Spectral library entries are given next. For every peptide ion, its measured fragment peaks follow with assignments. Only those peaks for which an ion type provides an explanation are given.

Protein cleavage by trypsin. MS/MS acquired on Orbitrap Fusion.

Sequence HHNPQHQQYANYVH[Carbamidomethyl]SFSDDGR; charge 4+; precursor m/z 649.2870
	moz 991.433, relInt 19, label y_16++ M+1
	moz 990.925, relInt 13, label y_16++
	moz 977.410, relInt 22, label y_8+
	moz 922.400, relInt 13, label y_15++
	moz 913.894, relInt 20, label y_15-NH3++
	moz 858.372, relInt 12, label y_14++
	moz 849.864, relInt 19, label y_14-NH3++
	moz 794.849, relInt 21, label y_13++ M+1
	moz 794.340, relInt 15, label y_13++
	moz 783.322, relInt 58, label y_7+
	moz 736.001, relInt 12, label y_18+++
	moz 712.812, relInt 22, label y_12++
	moz 696.295, relInt 25, label y_6+
	moz 678.303, relInt 12, label b_11++
	moz 660.956, relInt 13, label y_16+++
	moz 614.279, relInt 26, label b_5+
	moz 489.206, relInt 20, label y_8++
	moz 389.168, relInt 24, label b_3+
	moz 376.172, relInt 22, label b_6++
	moz 371.157, relInt 39, label b_3-H2O+
	moz 347.167, relInt 34, label y_3+
	moz 275.125, relInt 53, label b_2+
	moz 252.110, relInt 39, label internal HN
	moz 247.130, relInt 14, label a_2+
	moz 232.140, relInt 100, label y_2+
	moz 175.119, relInt 12, label y_1+
	moz 136.075, relInt 25, label immonium Y
Conf.: highly likely, 90%